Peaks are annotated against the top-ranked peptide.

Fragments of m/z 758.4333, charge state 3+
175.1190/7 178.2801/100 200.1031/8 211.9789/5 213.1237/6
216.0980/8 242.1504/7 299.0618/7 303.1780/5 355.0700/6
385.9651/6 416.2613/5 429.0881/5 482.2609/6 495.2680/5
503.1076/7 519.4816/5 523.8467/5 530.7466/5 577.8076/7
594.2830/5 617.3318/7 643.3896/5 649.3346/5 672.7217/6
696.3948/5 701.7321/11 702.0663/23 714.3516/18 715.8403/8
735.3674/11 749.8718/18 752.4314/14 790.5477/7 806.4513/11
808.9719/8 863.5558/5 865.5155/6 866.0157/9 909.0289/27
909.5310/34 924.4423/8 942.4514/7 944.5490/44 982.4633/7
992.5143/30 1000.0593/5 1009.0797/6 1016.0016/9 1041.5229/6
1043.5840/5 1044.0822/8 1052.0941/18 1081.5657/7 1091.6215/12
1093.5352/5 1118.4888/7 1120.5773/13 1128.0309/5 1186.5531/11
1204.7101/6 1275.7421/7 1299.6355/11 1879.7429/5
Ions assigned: 175.12 is y1; 1091.62 is y9; 1204.71 is y10; 1275.74 is y11; 808.97 is y14^2+; 865.52 is y15^2+; 909.03 is y16^2+; 944.55 is y17^2+; 672.72 is y18^3+; 1052.09 is y19^2+; 701.73 is y19^3+; 1000.06 is y18-NH3^2+; 1043.58 is y19-NH3^2+; 752.43 is precursor-H2O^3+; 702.07 is y19^3+ M+1; 866.02 is y15^2+ M+1; 909.53 is y16^2+ M+1; 1044.08 is y19-NH3^2+ M+1
Ranking:
1) GLSQASLEVLAIVSYKQPITR - good, 90%
Mods: none; Intensity explained: 36%; Backbone bonds with an ion: 10 of 20; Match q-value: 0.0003; Source protein: Segregation and condensation protein B (scpB, P35155); Location: 89-109; Organism: Bacillus subtilis; Residues the ladder does not order: G1-L2, E8-L10, V13-T20

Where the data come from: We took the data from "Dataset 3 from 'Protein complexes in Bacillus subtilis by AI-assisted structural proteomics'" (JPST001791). The biological material was derived from Bacillus subtilis subsp. subtilis str. 168. The sample: strain: 168; material: cells, soluble proteome; treatment: in-cell crosslinking with DSSO; extract: crosslinked peptides enriched by cation exchange and size exclusion chromatography. Proteolysis was carried out with trypsin. Mass spectrometer used: Orbitrap Fusion Lumos.